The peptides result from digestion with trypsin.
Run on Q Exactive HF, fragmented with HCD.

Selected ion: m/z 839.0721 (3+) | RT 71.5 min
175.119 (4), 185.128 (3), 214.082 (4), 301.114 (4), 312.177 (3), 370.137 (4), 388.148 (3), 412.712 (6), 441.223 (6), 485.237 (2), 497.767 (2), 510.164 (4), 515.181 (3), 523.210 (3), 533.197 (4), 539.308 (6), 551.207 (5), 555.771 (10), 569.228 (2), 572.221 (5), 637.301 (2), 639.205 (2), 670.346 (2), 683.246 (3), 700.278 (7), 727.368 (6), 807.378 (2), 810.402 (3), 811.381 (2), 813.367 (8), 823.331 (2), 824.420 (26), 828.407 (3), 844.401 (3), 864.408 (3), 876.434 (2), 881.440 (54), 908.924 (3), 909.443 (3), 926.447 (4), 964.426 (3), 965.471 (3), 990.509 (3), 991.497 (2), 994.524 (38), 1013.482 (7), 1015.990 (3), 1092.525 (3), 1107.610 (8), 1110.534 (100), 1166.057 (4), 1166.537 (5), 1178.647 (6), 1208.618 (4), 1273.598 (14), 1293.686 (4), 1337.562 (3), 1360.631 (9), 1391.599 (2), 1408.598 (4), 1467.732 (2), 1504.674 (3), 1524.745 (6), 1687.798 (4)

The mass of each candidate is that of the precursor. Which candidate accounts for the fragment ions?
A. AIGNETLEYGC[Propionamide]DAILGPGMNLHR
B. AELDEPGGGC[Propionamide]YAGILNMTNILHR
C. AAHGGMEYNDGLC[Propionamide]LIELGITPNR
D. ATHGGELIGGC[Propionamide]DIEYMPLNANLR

Option: A; peptide: AIGNETLEYGC[Propionamide]DAILGPGMNLHR.

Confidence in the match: 0.90
Assigned peaks:
175.119: y1+
312.177: y2+
539.308: y4+
670.346: y5+
727.368: y6+
824.420: y7+
412.712: y7++
881.440: y8+
441.223: y8++
994.524: y9+
497.767: y9++
1107.610: y10+
1178.647: y11+
1293.686: y12+
1467.732: y13+
1524.745: y14+
1687.798: y15+
844.401: y15++
908.924: y16++
965.471: y17++
1015.990: y18++
1166.057: y21++
185.128: b2+
485.237: b5+
828.407: b8+
1337.562: b12+
1408.598: b13+
807.378: y7-NH3+
864.408: y8-NH3+
810.402: b8-H2O+
811.381: b8-NH3+
1391.599: b13-NH3+
1504.674: b14-NH3+
301.114: int. GNE
510.164: int. YGC[Propionamide]D